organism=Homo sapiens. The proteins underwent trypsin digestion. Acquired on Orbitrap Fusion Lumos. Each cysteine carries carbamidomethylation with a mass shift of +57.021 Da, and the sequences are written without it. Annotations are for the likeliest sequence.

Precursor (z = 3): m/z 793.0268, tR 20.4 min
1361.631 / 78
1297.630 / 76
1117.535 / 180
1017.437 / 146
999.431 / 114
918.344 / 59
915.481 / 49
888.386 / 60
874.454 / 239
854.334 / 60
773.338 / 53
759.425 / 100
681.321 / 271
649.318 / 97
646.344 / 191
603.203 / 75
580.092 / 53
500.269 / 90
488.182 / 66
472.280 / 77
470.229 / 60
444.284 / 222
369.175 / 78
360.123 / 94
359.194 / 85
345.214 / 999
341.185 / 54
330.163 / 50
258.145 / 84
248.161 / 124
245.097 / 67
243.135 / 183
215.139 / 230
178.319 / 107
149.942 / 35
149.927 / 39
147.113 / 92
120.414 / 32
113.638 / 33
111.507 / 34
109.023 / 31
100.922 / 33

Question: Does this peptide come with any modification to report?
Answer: Yes. Mods: oxidation on M12.

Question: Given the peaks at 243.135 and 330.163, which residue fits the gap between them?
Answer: gap=87.028; residue=serine (S); residue mass=87.032

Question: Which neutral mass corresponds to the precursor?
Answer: The m/z less the proton mass (1.00728), all multiplied by 3, is 2376.059 Da.

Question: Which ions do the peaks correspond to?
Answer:
345.214 → y3
681.321 → y12²⁺
874.454 → y8
215.139 → a2
444.284 → y4
646.344 → y6
243.135 → b2
1117.535 → y10
248.161 → y2
999.431 → b10-NH3
759.425 → y7
649.318 → y12-CH4SO²⁺
360.123 → int(PM[Oxidation]D)
147.113 → y1
500.269 → b5
359.194 → int(SGLT)
258.145 → int(SGL)
369.175 → b4-H2O
1361.631 → y12
472.280 → a5
1297.630 → y12-CH4SO
245.097 → int(PM[Oxidation])
488.182 → int(PM[Oxidation]DQ)
330.163 → b3

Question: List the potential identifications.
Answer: LESGLTNGDEPM[Oxidation]DQDLSDVPTK
Estimated confidence: near certain

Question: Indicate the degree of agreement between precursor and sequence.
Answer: The error is -2.2 ppm, given a calculated m/z of 793.0286.

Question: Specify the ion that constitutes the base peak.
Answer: It is y3 at m/z 345.214: the last 3 residues (PTK), charge 1+.

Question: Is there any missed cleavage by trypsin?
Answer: No.

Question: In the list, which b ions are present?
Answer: b2, b3 and b5.